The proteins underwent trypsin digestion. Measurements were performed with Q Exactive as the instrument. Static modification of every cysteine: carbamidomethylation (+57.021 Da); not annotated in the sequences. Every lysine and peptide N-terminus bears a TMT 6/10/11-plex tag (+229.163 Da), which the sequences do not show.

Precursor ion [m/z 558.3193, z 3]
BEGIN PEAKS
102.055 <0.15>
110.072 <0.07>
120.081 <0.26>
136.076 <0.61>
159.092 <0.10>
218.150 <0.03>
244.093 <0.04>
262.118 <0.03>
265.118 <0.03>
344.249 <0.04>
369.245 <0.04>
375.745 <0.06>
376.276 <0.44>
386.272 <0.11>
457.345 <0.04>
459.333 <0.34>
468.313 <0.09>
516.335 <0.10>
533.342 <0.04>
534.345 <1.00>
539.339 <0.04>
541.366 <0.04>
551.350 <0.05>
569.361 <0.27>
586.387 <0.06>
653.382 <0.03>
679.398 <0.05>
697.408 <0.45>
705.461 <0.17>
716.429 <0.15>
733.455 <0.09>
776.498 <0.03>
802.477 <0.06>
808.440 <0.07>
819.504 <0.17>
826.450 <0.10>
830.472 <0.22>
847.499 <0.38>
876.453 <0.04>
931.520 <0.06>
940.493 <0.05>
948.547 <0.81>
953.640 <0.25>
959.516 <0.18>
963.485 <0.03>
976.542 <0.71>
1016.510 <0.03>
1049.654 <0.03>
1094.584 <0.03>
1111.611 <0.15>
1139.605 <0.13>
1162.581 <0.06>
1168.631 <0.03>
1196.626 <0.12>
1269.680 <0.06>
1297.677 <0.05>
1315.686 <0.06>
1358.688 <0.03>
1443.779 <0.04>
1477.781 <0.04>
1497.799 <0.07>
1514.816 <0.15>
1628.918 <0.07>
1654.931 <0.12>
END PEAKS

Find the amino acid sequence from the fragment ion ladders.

Precursor m/z = 558.3193, charge = 3+, neutral mass = 1671.936 Da.

For the y series, read from the C-terminus and start from water plus a proton (19.018):
y1 376.276: +357.258 = K(+229.16)
y3 534.345: +158.069 = a gap that fits A + S, or G + T (order open)
y4 697.408: +163.063 = Y
y5 826.450: +129.042 = E
y6 940.493: +114.043 = N
Subtract the last y ion from the whole peptide (MH+): 732.45 = an unassigned stretch

b ions: N-terminus first, starting mass one proton (1.007):
b1 386.272: +385.265 = R with the terminal +229.16
b3 586.387: +200.115 = a gap that fits L/I + S, or T + V (order open)
b4 733.455: +147.068 = F
b5 847.499: +114.044 = N
b6 976.542: +129.043 = E
b7 1139.605: +163.063 = Y
b8 1196.626: +57.021 = G
b9 1297.677: +101.051 = T
Going from the last b ion to the whole peptide (MH+ minus water): 357.26 = K(+229.16)

Reading, N- to C-terminus: R<gap 200.115>FNEYGTK (unresolved stretches are given as masses).

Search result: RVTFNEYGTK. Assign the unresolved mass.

The gap of 200.115 is VT, calculated 200.116.
Whole peptide: calculated 1671.935 Da, measured 1671.936.

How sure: 99%
Marked peaks: y3 534.345, a6 948.547, b6 976.542, immonium Y 136.076, y4 697.408, y1 376.276, b5 847.499, b3-NH3 569.361, immonium F 120.081, b5-NH3 830.472, b6-NH3 959.516, a5 819.504, a4 705.461, b4-NH3 716.429, immonium E 102.055, a7 1111.611, b7 1139.605, b8 1196.626, b1 386.272, y3-H2O 516.335, y5 826.450, b4 733.455, b2-NH3 468.313, y5-H2O 808.440, b3 586.387, a9 1269.680, y6 940.493, y4-H2O 679.398, b9 1297.677, a2 457.345, NE internal 244.093, FN internal 262.118, a8 1168.631